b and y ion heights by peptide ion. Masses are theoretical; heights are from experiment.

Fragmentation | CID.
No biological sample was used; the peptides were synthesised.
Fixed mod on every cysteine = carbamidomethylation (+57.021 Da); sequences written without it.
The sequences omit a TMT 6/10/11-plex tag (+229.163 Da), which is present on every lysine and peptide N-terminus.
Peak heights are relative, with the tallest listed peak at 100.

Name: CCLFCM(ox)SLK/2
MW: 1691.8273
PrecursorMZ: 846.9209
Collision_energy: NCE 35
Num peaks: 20
362.217 12 y4 2+
376.276 100 y1
390.201 33 b1
442.233 6 y5 2+
489.360 29 y2
515.767 4 y6 2+
550.232 35 b2
572.309 10 y7 2+
576.392 45 y3
663.316 57 b3
723.427 18 y4
810.384 82 b4
883.458 25 y5
970.415 47 b5
1030.526 35 y6
1117.450 16 b6
1143.610 14 y7
1204.482 12 b7
1303.641 22 y8
1317.566 33 b8

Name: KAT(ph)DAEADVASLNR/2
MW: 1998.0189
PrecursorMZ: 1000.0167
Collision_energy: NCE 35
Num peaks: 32
402.246 3 y3
489.278 13 y4
523.267 2 y10 2+
560.315 11 y5
587.428 23 b1
613.315 4 b7 2+
658.465 15 b2
659.383 95 y6
670.829 5 b8 2+
671.288 4 y12 2+
706.806 2 y13 2+
720.363 2 b9 2+
755.881 6 b10 2+
774.410 15 y7
799.397 8 b11 2+
839.479 8 b3
845.448 36 y8
855.939 9 b12 2+
912.961 13 b13 2+
954.506 72 b4
974.490 19 y9
1025.543 9 b5
1045.527 100 y10
1154.586 13 b6
1160.554 64 y11
1225.623 6 b7
1340.650 45 b8
1341.568 23 y12
1412.605 9 y13
1439.718 6 b9
1510.755 5 b10
1824.914 2 b13

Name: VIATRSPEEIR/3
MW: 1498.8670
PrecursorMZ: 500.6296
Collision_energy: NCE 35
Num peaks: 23
175.119 14 y1
288.203 39 y2
322.174 9 y5 2+
329.239 9 b1
365.690 2 y6 2+
385.758 34 b5 2+
417.246 13 y3
429.274 11 b6 2+
442.323 11 b2
443.741 6 y7 2+
477.800 2 b7 2+
494.265 1 y8 2+
513.360 14 b3
529.783 4 y9 2+
542.322 25 b8 2+
546.288 5 y4
586.325 25 y10 2+
606.843 100 b9 2+
614.407 14 b4
643.341 26 y5
663.385 49 b10 2+
730.373 19 y6
1212.679 1 b9

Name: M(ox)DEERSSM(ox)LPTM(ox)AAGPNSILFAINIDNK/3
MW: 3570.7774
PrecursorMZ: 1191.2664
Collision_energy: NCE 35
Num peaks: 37
490.319 14 y2
492.233 2 b2
605.346 5 y3
718.430 2 y4
832.473 16 y5
878.891 5 b13 2+
914.410 5 b14 2+
942.921 5 b15 2+
944.031 2 y16 2+
945.557 11 y6
1016.594 14 y7
1017.548 5 y17 2+
1048.468 2 b17 2+
1091.984 5 b18 2+
1116.598 9 y19 2+
1148.526 100 b19 2+
1163.662 36 y8
1173.141 11 y20 2+
1205.068 7 b20 2+
1227.518 2 b8
1246.658 5 y21 2+
1276.746 20 y9
1278.603 14 b21 2+
1314.121 11 b22 2+
1340.602 7 b9
1370.663 7 b23 2+
1389.830 5 y10
1411.741 5 y24 2+
1427.685 5 b24 2+
1476.262 2 y25 2+
1476.862 5 y11
1484.227 7 b25 2+
1540.783 9 y26 2+
1541.740 25 b26 2+
1598.762 7 b27 2+
1687.958 5 y13
1744.979 7 y14